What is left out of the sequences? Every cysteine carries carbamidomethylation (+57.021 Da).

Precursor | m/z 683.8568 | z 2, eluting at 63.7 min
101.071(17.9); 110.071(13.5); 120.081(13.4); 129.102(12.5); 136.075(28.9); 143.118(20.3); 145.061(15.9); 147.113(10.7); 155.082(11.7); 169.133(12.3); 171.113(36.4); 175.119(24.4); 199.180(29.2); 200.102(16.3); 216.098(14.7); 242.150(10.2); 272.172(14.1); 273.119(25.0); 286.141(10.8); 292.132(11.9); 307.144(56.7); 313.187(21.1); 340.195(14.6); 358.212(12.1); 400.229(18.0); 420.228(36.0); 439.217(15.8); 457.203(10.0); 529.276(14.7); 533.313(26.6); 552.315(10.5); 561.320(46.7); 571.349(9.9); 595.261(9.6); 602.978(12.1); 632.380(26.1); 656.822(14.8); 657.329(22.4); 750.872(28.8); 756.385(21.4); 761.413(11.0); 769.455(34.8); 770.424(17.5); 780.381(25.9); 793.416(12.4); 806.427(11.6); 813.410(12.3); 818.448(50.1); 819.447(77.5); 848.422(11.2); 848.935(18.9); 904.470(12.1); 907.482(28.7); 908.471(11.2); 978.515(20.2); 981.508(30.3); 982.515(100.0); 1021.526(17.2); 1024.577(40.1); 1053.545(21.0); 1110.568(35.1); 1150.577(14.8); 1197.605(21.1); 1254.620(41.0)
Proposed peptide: LGSGAYGEVLLCK
Est. probability: 99%
Mass error: +2.1 ppm
Matched intensity: 27%
Bonds covered: 8 of 12
Protein match: Calcium-dependent protein kinase 1 (CDPK3, A0A125YQG4)
Location: 82-94
Measured neutral mass: 1365.699 Da
Stretches of unproven order: L1-G2, S3-A5, G7-E8
Matched peaks:
* 129.102 = y1-H2O+
* 136.075 = imm(Y)
* 143.118 = a2+
* 147.113 = y1+
* 171.113 = b2+
* 216.098 = internal-SGA
* 273.119 = internal-GSGA
* 286.141 = internal-GEV
* 292.132 = internal-GAY
* 307.144 = y2+
* 420.228 = y3+
* 533.313 = y4+
* 632.380 = y5+
* 818.448 = y7+
* 981.508 = y8+

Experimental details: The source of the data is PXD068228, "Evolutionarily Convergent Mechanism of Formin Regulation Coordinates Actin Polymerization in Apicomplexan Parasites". The sample material stems from Toxoplasma gondii ME49. Sample details: strain: ME49; extract: in-gel tryptic digest. Digestion of the proteins employed trypsin. Instrument: Orbitrap Eclipse.